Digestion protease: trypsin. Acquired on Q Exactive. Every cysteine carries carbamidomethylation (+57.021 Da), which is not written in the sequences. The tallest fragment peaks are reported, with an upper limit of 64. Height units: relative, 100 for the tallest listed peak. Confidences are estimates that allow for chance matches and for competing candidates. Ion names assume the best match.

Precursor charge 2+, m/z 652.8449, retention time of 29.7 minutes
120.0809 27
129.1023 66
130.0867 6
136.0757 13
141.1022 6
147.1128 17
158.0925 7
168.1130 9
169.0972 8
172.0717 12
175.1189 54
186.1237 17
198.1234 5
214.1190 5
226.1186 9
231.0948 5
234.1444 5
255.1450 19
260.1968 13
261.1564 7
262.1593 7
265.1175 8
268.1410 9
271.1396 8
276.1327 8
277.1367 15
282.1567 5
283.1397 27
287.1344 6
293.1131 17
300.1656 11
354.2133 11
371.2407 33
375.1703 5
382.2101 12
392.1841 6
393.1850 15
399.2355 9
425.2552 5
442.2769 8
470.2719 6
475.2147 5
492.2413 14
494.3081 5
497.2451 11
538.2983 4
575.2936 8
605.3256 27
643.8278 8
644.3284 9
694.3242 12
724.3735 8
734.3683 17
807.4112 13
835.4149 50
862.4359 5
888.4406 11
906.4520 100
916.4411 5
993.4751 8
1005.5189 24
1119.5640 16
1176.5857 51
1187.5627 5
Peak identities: 175.1189 [y1 +R] | 492.2413 [y4 +STE] | 605.3256 [y5 +L] | 734.3683 [y6 +E] | 835.4149 [y7 +T] | 906.4520 [y8 +A] | 1005.5189 [y9 +V] | 1119.5640 [y10 +N] | 1176.5857 [y11 +G] | 186.1237 [b2 +KG] | 300.1656 [b3 +N] | 399.2355 [b4 +V] | 470.2719 [b5 +A] | 158.0925 [y1-NH3] | 287.1344 [y2-NH3] | 475.2147 [y4-NH3] | 888.4406 [y8-H2O] | 168.1130 [b2-H2O] | 169.0972 [b2-NH3] | 282.1567 [b3-H2O] | 283.1397 [b3-NH3] | 382.2101 [b4-NH3] | 371.2407 [a4] | 442.2769 [a5] | 644.3284 [precursor-NH3++] | 172.0717 [internal GN] | 214.1190 [internal NV] | 271.1396 [internal GNV]
Possible peptides:
- KGNVATELSTER [99%]
Modified residues: none
Formula: C53H93N17O21
Monoisotopic mass: 1303.6732 Da
Explained intensity: 59%
Backbone bonds with an ion: 9 of 11
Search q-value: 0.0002